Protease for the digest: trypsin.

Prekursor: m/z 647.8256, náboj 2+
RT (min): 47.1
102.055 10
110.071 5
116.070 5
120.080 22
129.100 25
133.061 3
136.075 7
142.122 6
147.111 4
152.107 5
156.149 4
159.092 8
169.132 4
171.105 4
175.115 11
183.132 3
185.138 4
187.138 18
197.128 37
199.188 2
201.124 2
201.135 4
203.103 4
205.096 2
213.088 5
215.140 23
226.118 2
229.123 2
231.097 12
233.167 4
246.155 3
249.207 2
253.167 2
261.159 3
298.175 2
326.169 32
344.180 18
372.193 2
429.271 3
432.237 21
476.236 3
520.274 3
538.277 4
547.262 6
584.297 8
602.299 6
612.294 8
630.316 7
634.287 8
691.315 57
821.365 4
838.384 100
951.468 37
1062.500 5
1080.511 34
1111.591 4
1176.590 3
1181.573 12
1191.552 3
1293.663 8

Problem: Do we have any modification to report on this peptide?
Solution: No modification to report.

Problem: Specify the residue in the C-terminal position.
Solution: It is arginine (R).

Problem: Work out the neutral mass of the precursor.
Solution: With 1.00728 as the proton mass, (m/z − 1.00728) × 2 = 1293.637 Da.

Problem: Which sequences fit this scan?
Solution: LTEIFGSDWAR
Probability correct: 99%

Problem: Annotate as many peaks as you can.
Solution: 102.055: imm E, 120.080: imm F, 159.092: imm W, 197.128: b(2)-H2O, 203.103: TE-CO internal, 205.096: FG internal, 213.088: TE-H2O internal, 215.140: b(2), 231.097: TE internal, 246.155: y(2), 261.159: IF internal, 326.169: b(3)-H2O, 344.180: b(3), 432.237: y(3), 476.236: y(8)^2, 547.262: y(4), 634.287: y(5), 691.315: y(6), 821.365: y(7)-NH3, 838.384: y(7), 951.468: y(8), 1062.500: y(9)-H2O, 1080.511: y(9), 1181.573: y(10)

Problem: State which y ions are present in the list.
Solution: y2, y3, y4, y5, y6, y7, y8, y9 and y10.

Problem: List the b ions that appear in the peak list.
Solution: b2 and b3.